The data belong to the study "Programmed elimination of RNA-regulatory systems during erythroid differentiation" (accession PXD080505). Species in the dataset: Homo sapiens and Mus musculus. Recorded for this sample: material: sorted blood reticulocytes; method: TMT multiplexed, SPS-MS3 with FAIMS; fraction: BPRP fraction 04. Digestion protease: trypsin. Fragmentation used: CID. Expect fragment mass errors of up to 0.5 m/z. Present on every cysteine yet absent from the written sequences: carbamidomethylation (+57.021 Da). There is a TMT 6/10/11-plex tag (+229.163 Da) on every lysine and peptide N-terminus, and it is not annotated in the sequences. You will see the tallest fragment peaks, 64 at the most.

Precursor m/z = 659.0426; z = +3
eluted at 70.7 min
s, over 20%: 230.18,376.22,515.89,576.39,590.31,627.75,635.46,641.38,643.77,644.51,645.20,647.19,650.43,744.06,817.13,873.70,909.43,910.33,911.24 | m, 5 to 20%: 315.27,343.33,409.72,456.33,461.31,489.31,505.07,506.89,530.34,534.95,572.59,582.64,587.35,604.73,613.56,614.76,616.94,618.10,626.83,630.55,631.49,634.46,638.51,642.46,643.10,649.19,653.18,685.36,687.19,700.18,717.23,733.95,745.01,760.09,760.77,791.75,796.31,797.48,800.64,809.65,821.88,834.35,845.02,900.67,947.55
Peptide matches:
  LLSVTPTSEGYSIK, carrying a sodium ion in place of a proton (+21.982 Da) at an undetermined site, probability 90%
Protein: Adipose-secreted signaling protein (Adissp, Q9D1K7) | Location: 92-105
Interpreted peaks: [(817.13, "y13(2+)"), (590.31, "b9(2+)"), (376.22, "y1"), (744.06, "b12(2+)"), (576.39, "y3"), (616.94, "y9(2+)"), (947.55, "y6"), (343.33, "b1"), (653.18, "parent-18(3+)"), (796.31, "y5"), (456.33, "b2"), (489.31, "y2"), (315.27, "a1"), (800.64, "b13(2+)")]